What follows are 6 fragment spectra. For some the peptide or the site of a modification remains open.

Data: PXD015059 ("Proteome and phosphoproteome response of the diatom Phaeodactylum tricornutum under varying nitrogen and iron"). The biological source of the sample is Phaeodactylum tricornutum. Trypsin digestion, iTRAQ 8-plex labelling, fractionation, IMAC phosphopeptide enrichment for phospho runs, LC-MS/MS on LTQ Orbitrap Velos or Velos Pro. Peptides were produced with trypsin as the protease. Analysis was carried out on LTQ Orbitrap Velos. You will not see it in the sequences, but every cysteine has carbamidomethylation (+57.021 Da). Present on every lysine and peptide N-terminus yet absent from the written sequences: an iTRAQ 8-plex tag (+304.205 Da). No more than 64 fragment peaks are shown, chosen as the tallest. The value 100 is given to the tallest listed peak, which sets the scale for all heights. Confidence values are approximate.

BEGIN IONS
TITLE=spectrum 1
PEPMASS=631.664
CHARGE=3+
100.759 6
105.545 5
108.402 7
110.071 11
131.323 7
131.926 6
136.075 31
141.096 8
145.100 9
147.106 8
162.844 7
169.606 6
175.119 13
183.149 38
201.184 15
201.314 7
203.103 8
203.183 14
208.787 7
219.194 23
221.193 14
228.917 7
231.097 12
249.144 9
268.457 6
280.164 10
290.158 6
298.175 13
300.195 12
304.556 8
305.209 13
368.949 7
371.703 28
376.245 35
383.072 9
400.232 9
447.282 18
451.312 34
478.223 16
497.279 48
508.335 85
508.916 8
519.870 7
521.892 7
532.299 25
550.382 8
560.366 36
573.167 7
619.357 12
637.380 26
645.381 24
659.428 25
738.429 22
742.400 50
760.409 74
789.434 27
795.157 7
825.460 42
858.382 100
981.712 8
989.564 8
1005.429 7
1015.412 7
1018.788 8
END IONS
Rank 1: ASS[Phospho]IDPLSTEGK, 75%; else AS[Phospho]SIDPLSTEGK, 25%
The peaks do not settle the modification site.
Observed mass: 1891.970 Da
Ions assigned for the leading candidate: 280.164 (PLS-H2O internal); 298.175 (PLS internal); 305.209 (intact tag); 376.245 (b1); 451.312 (y1); 508.335 (y2); 532.299 (b3-H3PO4); 619.357 (y3-H2O); 637.380 (y3); 645.381 (b4-H3PO4); 738.429 (y4); 760.409 (b5-H3PO4); 825.460 (y5); 858.382 (b5)

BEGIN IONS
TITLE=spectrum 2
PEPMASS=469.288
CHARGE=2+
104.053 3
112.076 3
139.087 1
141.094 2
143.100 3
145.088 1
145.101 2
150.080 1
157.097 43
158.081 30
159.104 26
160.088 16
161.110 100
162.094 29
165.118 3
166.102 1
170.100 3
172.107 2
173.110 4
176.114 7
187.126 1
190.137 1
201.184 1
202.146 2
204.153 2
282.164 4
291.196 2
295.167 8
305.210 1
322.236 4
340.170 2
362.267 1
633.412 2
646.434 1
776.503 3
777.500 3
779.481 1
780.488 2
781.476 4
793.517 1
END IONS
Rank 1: unidentified
Observed mass: 936.561 Da

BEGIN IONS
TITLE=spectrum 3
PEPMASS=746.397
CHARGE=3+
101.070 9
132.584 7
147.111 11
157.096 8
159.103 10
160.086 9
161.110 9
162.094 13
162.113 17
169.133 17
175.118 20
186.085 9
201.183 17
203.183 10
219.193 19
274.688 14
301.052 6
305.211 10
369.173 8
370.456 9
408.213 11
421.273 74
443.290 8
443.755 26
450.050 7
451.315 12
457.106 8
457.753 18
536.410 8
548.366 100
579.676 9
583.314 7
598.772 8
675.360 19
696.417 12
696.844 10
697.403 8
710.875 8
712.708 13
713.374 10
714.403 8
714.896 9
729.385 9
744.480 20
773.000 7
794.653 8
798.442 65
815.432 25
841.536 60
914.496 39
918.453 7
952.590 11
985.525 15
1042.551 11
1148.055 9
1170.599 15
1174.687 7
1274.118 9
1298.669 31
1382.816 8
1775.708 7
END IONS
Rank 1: NQGAAS[Phospho]VAGQQPPVPK, 99%
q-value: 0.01; Observed mass: 2236.169 Da
Ions assigned: 101.070 (Imm-Q); 186.085 (QG internal); 274.688 (y2(2+)); 305.211 (intact tag); 421.273 (y5(2+)); 451.315 (y1); 548.366 (y2); 675.360 (b4); 697.403 (y11-H3PO4(2+)); 729.385 (b5-NH3); 744.480 (y4); 815.432 (b6-H3PO4); 841.536 (y5); 914.496 (b7-H3PO4); 985.525 (b8-H3PO4); 1042.551 (b9-H3PO4); 1170.599 (b10-H3PO4); 1298.669 (b11-H3PO4)

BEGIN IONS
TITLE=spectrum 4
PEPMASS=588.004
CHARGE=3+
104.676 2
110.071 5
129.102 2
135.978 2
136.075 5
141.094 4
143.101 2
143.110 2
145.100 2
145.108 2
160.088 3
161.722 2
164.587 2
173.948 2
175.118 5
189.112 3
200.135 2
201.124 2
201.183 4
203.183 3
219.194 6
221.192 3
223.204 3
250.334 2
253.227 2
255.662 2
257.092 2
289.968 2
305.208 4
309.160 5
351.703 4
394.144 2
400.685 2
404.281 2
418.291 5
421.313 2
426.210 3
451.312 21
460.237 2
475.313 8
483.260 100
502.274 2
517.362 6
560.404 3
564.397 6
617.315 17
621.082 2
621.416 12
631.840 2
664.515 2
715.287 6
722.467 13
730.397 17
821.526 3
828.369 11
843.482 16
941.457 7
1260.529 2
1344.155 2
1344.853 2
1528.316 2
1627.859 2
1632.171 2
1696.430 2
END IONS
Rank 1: S[Phospho]QDILVTGIK, 98%
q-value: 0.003; Observed mass: 1760.990 Da
Ions assigned: 305.208 (intact tag); 451.312 (y1); 564.397 (y2); 617.315 (b3-H3PO4); 621.416 (y3); 715.287 (b3); 722.467 (y4); 730.397 (b4-H3PO4); 821.526 (y5); 828.369 (b4); 843.482 (b5-H3PO4); 941.457 (b5)

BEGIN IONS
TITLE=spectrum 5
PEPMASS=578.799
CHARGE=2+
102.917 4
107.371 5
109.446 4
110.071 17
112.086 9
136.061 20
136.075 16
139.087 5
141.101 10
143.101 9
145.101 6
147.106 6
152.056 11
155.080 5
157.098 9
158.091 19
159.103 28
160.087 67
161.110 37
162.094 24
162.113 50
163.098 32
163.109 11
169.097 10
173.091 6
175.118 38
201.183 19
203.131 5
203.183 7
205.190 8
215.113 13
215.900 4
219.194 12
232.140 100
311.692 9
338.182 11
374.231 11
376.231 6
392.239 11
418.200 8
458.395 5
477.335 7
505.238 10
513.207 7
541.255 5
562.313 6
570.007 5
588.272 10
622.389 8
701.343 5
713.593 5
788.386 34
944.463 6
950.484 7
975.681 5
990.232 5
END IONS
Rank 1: SLM[Oxidation]SADGR, 80%
Observed mass: 1155.583 Da
Ions assigned: 112.086 (Imm-R-NH3); 158.091 (y1-NH3); 175.118 (y1); 215.113 (y2-NH3); 232.140 (y2); 392.239 (b1); 418.200 (y4); 477.335 (a2); 505.238 (y5); 588.272 (y6-CH4SO)

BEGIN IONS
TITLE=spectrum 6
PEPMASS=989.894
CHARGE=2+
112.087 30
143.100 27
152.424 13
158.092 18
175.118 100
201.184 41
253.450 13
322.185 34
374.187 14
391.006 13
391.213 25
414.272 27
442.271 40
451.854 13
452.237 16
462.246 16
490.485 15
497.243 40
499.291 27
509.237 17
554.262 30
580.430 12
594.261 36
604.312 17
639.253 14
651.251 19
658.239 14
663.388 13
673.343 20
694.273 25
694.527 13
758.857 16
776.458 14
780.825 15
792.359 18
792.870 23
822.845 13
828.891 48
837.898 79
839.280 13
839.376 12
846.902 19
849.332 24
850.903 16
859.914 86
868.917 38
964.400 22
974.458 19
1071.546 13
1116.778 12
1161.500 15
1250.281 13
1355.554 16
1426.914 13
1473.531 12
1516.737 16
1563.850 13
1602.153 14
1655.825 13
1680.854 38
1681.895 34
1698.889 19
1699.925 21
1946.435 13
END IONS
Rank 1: unknown
Observed mass: 1977.773 Da